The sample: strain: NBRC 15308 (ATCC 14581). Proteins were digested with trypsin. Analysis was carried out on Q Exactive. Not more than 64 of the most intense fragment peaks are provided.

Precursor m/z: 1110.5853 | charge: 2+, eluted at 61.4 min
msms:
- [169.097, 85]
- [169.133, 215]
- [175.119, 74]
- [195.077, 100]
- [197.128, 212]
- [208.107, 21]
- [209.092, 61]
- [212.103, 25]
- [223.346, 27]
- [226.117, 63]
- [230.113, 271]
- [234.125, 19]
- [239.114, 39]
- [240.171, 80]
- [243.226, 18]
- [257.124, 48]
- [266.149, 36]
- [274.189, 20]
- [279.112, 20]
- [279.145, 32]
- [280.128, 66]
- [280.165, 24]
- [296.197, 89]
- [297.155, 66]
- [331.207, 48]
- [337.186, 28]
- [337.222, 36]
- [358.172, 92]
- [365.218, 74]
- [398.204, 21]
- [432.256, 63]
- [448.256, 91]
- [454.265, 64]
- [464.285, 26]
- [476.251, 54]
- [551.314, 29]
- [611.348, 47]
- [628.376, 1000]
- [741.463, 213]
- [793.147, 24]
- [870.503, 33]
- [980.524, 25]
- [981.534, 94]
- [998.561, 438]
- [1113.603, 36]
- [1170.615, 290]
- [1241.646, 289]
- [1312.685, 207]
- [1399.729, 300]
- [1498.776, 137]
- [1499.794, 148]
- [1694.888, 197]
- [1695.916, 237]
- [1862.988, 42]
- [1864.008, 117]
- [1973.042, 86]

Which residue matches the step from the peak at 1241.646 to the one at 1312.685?
Gap: 71.039 | Match: alanine (A) | Residue mass: 71.037

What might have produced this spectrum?
TQQPAPVVSAAGDQEIPVTGVR (almost certain)

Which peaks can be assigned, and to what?
169.097 int. PA, 169.133 int. PV-CO, 175.119 y1, 197.128 int. PV, 212.103 b2-H2O, 226.117 int. QP, 230.113 b2, 257.124 int. QQ, 266.149 int. PAP, 274.189 y2, 296.197 int. PVV, 297.155 int. QPA, 331.207 y3, 358.172 b3, 365.218 int. PAPV, 432.256 y4, 454.265 int. PVVSA, 464.285 int. PAPVV, 551.314 int. PAPVVS, 611.348 y6-NH3, 628.376 y6, 741.463 y7, 870.503 y8, 981.534 y9-NH3, 998.561 y9, 1113.603 y10, 1170.615 y11, 1241.646 y12, 1312.685 y13, 1399.729 y14, 1498.776 y15, 1694.888 y17, 1862.988 y19, 1973.042 y20-H2O

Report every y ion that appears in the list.
y1, y2, y3, y4, y6, y7, y8, y9, y10, y11, y12, y13, y14, y15, y17 and y19.

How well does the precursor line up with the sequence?
The m/z calculates to 1110.5846, so the error is +0.6 ppm.

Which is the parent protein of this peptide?
Dihydrolipoamide acetyltransferase component of pyruvate dehydrogenase complex (BG04_1355, A0A0B6AQP5), residues 177 to 198.